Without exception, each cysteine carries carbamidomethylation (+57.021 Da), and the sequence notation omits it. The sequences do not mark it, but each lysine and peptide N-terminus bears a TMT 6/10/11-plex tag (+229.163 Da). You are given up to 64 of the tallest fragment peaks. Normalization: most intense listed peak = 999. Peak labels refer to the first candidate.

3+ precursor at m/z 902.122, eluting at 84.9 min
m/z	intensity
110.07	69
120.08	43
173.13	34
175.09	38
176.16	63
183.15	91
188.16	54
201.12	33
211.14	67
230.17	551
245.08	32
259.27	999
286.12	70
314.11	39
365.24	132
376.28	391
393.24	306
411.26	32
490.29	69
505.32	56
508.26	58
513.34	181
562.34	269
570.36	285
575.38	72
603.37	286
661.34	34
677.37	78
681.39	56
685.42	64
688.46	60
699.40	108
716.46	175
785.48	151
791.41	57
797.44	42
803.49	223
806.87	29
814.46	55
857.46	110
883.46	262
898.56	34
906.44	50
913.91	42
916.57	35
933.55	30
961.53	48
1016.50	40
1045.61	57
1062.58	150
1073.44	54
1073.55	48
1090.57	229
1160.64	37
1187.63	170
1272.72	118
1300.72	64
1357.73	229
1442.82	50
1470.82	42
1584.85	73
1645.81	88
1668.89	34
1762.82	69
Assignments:
ion	m/z
H immonium	110.07
whole tag	230.17
a1	365.24
y1	376.28
b1	393.24
internal PIIS	411.26
b2	490.29
y2	513.34
y3	570.36
a3	575.38
b3	603.37
y4-H2O	681.39
a4	688.46
y4	699.40
b4	716.46
b5-H2O	785.48
b5	803.49
y5-H2O	883.46
b6-H2O	898.56
b6	916.57
y6	1016.50
b7	1045.61
b8	1160.64
Rank 1: YPIISIEDGLDENDW[Oxidation]EGHK [fair, 75%]; another sequence or form [speculative, 25%]
Precursor neutral mass: 2703.344 Da

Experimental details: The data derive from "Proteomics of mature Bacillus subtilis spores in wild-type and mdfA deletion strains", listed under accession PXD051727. Sample species: Bacillus subtilis PY79. Experimental condition: strain: PY79; material: mature spores; extract: high pH reversed-phase peptide fraction; fraction: 3. Proteins were digested with trypsin. Spectrometer: Orbitrap Fusion.